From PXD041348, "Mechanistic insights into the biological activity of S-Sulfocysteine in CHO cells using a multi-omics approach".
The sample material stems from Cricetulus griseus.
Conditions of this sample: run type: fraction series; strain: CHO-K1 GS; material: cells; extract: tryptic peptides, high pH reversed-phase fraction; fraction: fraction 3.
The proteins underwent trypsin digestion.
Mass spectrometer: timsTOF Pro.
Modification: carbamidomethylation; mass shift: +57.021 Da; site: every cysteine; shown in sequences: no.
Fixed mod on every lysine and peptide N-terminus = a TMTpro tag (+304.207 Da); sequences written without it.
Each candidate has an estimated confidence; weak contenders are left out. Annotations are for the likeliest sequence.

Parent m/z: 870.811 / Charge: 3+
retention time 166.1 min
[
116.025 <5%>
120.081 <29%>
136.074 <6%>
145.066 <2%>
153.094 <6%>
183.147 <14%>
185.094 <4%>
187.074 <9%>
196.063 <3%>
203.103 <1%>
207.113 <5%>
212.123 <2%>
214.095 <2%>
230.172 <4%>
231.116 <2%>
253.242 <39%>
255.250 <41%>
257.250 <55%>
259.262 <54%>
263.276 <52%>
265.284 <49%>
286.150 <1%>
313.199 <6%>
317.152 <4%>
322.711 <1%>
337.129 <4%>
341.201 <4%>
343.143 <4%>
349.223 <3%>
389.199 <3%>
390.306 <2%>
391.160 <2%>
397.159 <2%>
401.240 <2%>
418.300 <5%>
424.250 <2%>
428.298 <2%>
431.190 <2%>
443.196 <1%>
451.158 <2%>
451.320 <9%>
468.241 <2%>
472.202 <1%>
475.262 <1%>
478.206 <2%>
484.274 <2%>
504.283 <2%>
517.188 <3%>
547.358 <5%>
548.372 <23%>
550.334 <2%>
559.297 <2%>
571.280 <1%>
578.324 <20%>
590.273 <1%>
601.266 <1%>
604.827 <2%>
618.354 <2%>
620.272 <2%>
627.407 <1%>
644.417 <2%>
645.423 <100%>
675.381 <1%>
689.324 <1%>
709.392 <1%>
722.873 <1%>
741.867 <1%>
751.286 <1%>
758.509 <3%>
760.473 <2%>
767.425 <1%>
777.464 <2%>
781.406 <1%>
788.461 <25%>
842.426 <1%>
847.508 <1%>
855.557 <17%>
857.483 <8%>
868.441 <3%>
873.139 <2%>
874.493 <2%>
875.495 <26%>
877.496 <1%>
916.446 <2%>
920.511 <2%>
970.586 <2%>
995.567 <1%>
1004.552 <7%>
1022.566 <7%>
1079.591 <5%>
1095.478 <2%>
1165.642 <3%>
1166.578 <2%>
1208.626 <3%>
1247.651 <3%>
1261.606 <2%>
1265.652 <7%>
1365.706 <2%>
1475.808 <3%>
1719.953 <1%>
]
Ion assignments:
* 451.320 = y_1
* 548.372 = y_2
* 645.423 = y_3
* 758.509 = y_4
* 855.557 = y_5
* 970.586 = y_6
* 418.300 = b_1
* 578.324 = b_2
* 675.381 = b_3
* 788.461 = b_4
* 875.495 = b_5
* 1022.566 = b_6
* 1079.591 = b_7
* 1208.626 = b_8
* 1265.652 = b_9
* 857.483 = b_5-H2O
* 1004.552 = b_6-H2O
* 1247.651 = b_9-H2O
* 390.306 = a_1
* 550.334 = a_2
* 760.473 = a_4
* 847.508 = a_5
* 391.160 = internal FGEG
* 120.081 = F immonium
Best candidate: LCPLSFGEGVEFDPLPPK, probability 99%
PTMs: only the fixed ones
Calculated mass: 2609.4060 Da
Matched intensity: 40%